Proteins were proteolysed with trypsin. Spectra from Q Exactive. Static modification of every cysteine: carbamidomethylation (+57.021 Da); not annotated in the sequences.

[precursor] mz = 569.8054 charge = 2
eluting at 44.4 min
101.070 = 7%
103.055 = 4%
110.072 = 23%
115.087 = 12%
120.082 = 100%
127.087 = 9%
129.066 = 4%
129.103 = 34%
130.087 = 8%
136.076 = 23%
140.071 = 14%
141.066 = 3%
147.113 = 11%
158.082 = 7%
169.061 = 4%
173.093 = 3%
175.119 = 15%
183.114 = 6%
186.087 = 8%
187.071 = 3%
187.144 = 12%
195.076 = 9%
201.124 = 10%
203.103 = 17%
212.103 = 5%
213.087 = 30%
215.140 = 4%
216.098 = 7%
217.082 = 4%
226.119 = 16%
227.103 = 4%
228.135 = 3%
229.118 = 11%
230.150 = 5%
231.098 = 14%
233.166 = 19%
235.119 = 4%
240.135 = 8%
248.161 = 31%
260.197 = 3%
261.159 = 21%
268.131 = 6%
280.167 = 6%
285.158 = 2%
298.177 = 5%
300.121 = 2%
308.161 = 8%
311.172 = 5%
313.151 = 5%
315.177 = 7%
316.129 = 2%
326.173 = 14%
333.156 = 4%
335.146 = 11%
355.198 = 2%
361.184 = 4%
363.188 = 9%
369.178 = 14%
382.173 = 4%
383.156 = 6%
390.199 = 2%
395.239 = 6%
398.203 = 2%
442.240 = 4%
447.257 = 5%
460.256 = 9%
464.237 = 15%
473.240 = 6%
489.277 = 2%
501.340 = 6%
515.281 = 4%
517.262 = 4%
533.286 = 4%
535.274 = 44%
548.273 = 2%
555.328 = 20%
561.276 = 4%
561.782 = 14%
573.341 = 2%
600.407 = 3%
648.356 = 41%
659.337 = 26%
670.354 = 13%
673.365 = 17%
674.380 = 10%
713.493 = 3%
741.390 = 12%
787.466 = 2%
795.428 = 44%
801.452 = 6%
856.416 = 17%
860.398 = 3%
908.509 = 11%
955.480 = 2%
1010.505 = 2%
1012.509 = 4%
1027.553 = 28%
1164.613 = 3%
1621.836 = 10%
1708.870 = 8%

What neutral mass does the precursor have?
1137.596 Da; that is (m/z − 1.00728) times 2.

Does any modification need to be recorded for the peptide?
None to report.

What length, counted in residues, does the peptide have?
Length: 10 residues.

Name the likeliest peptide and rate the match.
#1 ETIFLATDTK (confidence 99%)

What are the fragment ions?
120.082: immonium F | 795.428: y7 | 535.274: y5 | 648.356: y6 | 129.103: y1-H2O | 248.161: y2 | 213.087: b2-H2O | 203.103: a2 | 464.237: y4 | 326.173: b3-H2O | 231.098: b2 | 908.509: y8 | 147.113: y1 | 363.188: y3 | 130.087: y1-NH3 | 473.240: b4-H2O | 230.150: y2-H2O | 517.262: y5-H2O

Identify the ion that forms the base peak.
Ion: immonium F. m/z: 120.082. Corresponds to the immonium ion of phenylalanine.